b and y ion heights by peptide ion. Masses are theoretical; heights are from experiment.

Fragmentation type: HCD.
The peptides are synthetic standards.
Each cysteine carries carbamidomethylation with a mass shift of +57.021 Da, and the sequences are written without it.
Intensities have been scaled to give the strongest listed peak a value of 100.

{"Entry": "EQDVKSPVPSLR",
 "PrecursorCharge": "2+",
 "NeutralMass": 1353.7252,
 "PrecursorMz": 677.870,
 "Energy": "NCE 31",
 "MZ": [1097.631, 982.604, 883.536, 755.441, 687.331, 668.409, 613.349, 600.299, 571.356, 549.319, 491.806, 472.288, 472.204, 442.272, 375.235, 373.135, 288.203, 258.108, 175.119],
 "abundance": [18, 18, 65, 100, 12, 76, 6, 1, 1, 8, 7, 29, 10, 6, 1, 26, 2, 8, 9],
 "ann": ["y10+", "y9+", "y8+", "y7+", "b6+", "y6+", "y11++", "b5+", "y5+", "y10++", "y9++", "y4+", "b4+", "y8++", "y3+", "b3+", "y2+", "b2+", "y1+"]}

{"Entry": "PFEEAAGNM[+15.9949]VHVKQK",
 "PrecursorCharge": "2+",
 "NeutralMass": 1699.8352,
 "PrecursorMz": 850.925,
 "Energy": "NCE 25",
 "MZ": [1456.721, 1426.678, 1327.679, 1298.583, 1198.636, 1127.599, 1056.562, 999.540, 885.497, 802.398, 777.872, 738.462, 728.864, 713.843, 702.309, 664.343, 645.288, 639.394, 574.251, 503.214, 502.335, 403.266, 374.171, 275.171, 245.128, 147.113],
 "abundance": [16, 24, 20, 65, 38, 70, 64, 15, 22, 35, 62, 23, 56, 16, 15, 23, 50, 38, 53, 51, 54, 100, 59, 54, 42, 16],
 "ann": ["y13+", "b13+", "y12+", "b12+", "y11+", "y10+", "y9+", "y8+", "y7+", "y14++", "b14++", "y6+", "y13++", "b13++", "b7+", "y12++", "b6+", "y5+", "b5+", "b4+", "y4+", "y3+", "b3+", "y2+", "b2+", "y1+"]}

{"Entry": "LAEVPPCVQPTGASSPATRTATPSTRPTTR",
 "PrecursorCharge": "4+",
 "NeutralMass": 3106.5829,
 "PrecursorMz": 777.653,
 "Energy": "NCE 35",
 "MZ": [1299.656, 1251.130, 1171.115, 1121.580, 1057.551, 1009.025, 958.501, 899.124, 878.782, 866.773, 834.422, 807.440, 781.079, 767.376, 748.056, 705.370, 673.019, 639.336, 620.329, 596.650, 594.820, 544.296, 538.629, 510.292, 474.267, 458.254, 413.239, 363.200, 314.171, 185.128, 175.119],
 "abundance": [2, 2, 4, 7, 23, 3, 3, 86, 6, 36, 12, 3, 9, 2, 11, 67, 3, 5, 1, 2, 3, 1, 2, 2, 8, 2, 13, 2, 100, 76, 12],
 "ann": ["y25++", "y24++", "y23++", "y22++", "y21++", "y20++", "y19++", "y26+++", "b26+++", "y25+++", "y24+++", "y15++", "y23+++", "b7+", "y22+++", "y21+++", "y20+++", "y19+++", "y18+++", "y17+++", "y11++", "y10++", "y15+++", "b5+", "y4+", "y8++", "b4+", "y10+++", "b3+", "b2+", "y1+"]}

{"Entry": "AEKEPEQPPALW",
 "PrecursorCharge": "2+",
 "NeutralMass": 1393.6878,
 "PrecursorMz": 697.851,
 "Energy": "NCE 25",
 "MZ": [1194.615, 1190.605, 1077.521, 1066.520, 1006.484, 937.478, 909.431, 812.378, 711.382, 684.320, 597.811, 595.806, 583.324, 555.277, 539.264, 503.746, 486.271, 458.225, 455.219, 406.693, 389.218, 329.182, 318.181, 205.097, 201.087],
 "abundance": [7, 31, 25, 4, 1, 10, 4, 53, 2, 5, 1, 15, 100, 1, 12, 3, 7, 14, 4, 1, 1, 5, 17, 28, 4],
 "ann": ["y10+", "b11+", "b10+", "y9+", "b9+", "y8+", "b8+", "b7+", "y6+", "b6+", "y10++", "b11++", "y5+", "b5+", "b10++", "b9++", "y4+", "b4+", "b8++", "b7++", "y3+", "b3+", "y2+", "y1+", "b2+"]}

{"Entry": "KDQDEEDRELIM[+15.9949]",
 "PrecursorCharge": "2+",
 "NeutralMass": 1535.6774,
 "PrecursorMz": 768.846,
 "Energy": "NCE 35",
 "MZ": [1408.590, 1371.639, 1293.563, 1258.555, 1165.504, 1145.471, 1050.477, 1016.428, 921.435, 860.327, 792.392, 745.300, 686.323, 677.365, 629.781, 573.239, 508.718, 487.215, 392.221, 372.188, 279.137, 244.129, 166.053],
 "abundance": [11, 5, 8, 17, 16, 8, 19, 4, 15, 9, 14, 4, 41, 19, 89, 45, 9, 24, 3, 15, 37, 41, 100],
 "ann": ["y11+", "b11+", "y10+", "b10+", "y9+", "b9+", "y8+", "b8+", "y7+", "b7+", "y6+", "b6+", "b11++", "y5+", "b10++", "b9++", "b8++", "b4+", "y3+", "b3+", "y2+", "b2+", "y1+"]}

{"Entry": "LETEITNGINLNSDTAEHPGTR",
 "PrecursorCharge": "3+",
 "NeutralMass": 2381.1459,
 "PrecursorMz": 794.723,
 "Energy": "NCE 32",
 "MZ": [1695.804, 1581.762, 1411.656, 1297.613, 1184.529, 1085.547, 1070.486, 1019.993, 983.454, 955.472, 898.930, 868.427, 858.420, 848.406, 791.384, 767.379, 762.874, 706.332, 696.342, 687.356, 649.310, 592.768, 586.308, 567.300, 535.747, 492.231, 473.224, 434.717, 430.241, 384.193, 348.675, 344.182, 333.188, 284.154, 276.167, 243.134, 175.119],
 "abundance": [1, 2, 18, 10, 28, 1, 25, 2, 12, 7, 18, 21, 2, 8, 12, 12, 4, 16, 12, 2, 6, 7, 4, 33, 4, 2, 17, 4, 100, 1, 1, 27, 6, 4, 2, 56, 7],
 "ann": ["y16+", "y15+", "y13+", "y12+", "y11+", "b10+", "y10+", "y19++", "y9+", "y18++", "y17++", "y8+", "b8+", "y16++", "y15++", "y7+", "y14++", "y13++", "y6+", "b6+", "y12++", "y11++", "b5+", "y5+", "y10++", "y9++", "b4+", "y8++", "y4+", "y7++", "y6++", "b3+", "y3+", "y5++", "y2+", "b2+", "y1+"]}

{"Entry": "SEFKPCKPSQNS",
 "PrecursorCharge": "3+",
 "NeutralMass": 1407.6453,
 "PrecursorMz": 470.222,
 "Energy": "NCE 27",
 "MZ": [974.476, 917.415, 820.362, 749.329, 661.314, 660.331, 652.309, 596.793, 595.287, 589.298, 532.236, 523.258, 492.245, 459.211, 439.215, 364.150, 220.093, 217.082, 106.050],
 "abundance": [2, 100, 3, 3, 22, 6, 24, 81, 3, 6, 21, 14, 3, 39, 2, 6, 7, 88, 8],
 "ann": ["b8+", "y8+", "y7+", "b6+", "y11++", "y6+", "b11++", "y10++", "b10++", "b5+", "y5+", "y9++", "b4+", "y8++", "b7++", "b3+", "y2+", "b2+", "y1+"]}

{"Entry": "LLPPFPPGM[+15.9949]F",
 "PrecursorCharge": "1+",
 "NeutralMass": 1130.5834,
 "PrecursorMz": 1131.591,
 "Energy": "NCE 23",
 "MZ": [1018.507, 966.512, 905.423, 819.476, 808.370, 762.455, 711.317, 665.402, 568.349, 564.249, 421.281, 227.175],
 "abundance": [1, 2, 100, 1, 1, 1, 1, 2, 1, 21, 1, 1],
 "ann": ["y9+", "b9+", "y8+", "b8+", "y7+", "b7+", "y6+", "b6+", "b5+", "y5+", "b4+", "b2+"]}

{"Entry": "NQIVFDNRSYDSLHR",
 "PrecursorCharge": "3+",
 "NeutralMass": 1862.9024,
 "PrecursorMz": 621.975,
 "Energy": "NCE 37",
 "MZ": [877.416, 875.437, 811.408, 790.384, 754.866, 705.331, 631.797, 627.321, 574.284, 517.262, 512.294, 425.262, 356.193, 312.178, 243.109, 175.119],
 "abundance": [13, 2, 67, 5, 97, 61, 17, 7, 100, 2, 58, 3, 17, 6, 61, 39],
 "ann": ["y7+", "y14++", "y13++", "y6+", "y12++", "y11++", "y10++", "y5+", "y9++", "y8++", "y4+", "y3+", "b3+", "y2+", "b2+", "y1+"]}

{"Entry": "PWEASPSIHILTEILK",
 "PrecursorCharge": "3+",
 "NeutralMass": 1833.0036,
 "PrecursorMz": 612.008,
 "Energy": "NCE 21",
 "MZ": [966.598, 868.983, 868.420, 829.539, 787.914, 775.943, 731.372, 716.455, 711.422, 675.903, 632.387, 571.251, 559.785, 503.243, 484.219, 483.803, 413.182, 284.139, 260.197, 147.113],
 "abundance": [2, 30, 2, 15, 3, 100, 4, 15, 33, 9, 3, 2, 19, 24, 3, 14, 11, 34, 3, 4],
 "ann": ["y8+", "y15++", "b8+", "y7+", "b14++", "y14++", "b13++", "y6+", "y13++", "y12++", "y11++", "b5+", "b10++", "b9++", "b4+", "y8++", "b3+", "b2+", "y2+", "y1+"]}

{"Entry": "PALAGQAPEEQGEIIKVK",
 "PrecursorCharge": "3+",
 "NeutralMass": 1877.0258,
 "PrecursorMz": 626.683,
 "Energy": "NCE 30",
 "MZ": [1391.680, 1340.742, 1278.596, 1269.705, 1172.652, 1149.553, 1043.609, 964.473, 914.567, 890.994, 866.467, 855.475, 835.431, 798.933, 786.508, 763.415, 734.904, 729.487, 706.388, 670.875, 635.356, 609.336, 600.444, 586.830, 538.298, 522.308, 487.360, 457.787, 410.240, 393.758, 374.276, 353.218, 282.181, 246.181, 169.097, 147.113],
 "abundance": [2, 8, 3, 43, 8, 2, 17, 12, 20, 22, 2, 45, 17, 46, 53, 36, 6, 10, 1, 31, 100, 76, 18, 2, 40, 7, 19, 4, 7, 5, 26, 27, 43, 15, 75, 15],
 "ann": ["b14+", "y12+", "b13+", "y11+", "y10+", "b12+", "y9+", "b10+", "y8+", "y17++", "b17++", "y16++", "b9+", "y15++", "y7+", "y14++", "y13++", "y6+", "b8+", "y12++", "y11++", "b7+", "y5+", "y10++", "b6+", "y9++", "y4+", "y8++", "b5+", "y7++", "y3+", "b4+", "b3+", "y2+", "b2+", "y1+"]}

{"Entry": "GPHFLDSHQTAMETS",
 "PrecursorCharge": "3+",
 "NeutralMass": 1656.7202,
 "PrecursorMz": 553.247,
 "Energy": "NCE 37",
 "MZ": [1191.554, 1019.469, 891.411, 754.352, 667.320, 661.801, 596.281, 560.762, 510.238, 446.209, 439.209, 377.680, 292.140, 207.098, 155.081, 106.050, 104.052],
 "abundance": [3, 7, 26, 22, 26, 6, 59, 75, 89, 23, 27, 9, 78, 72, 14, 100, 21],
 "ann": ["b11+", "b9+", "b8+", "b7+", "b6+", "b12++", "b11++", "b10++", "b9++", "b8++", "b4+", "b7++", "b3+", "y2+", "b2+", "y1+", "imm. M"]}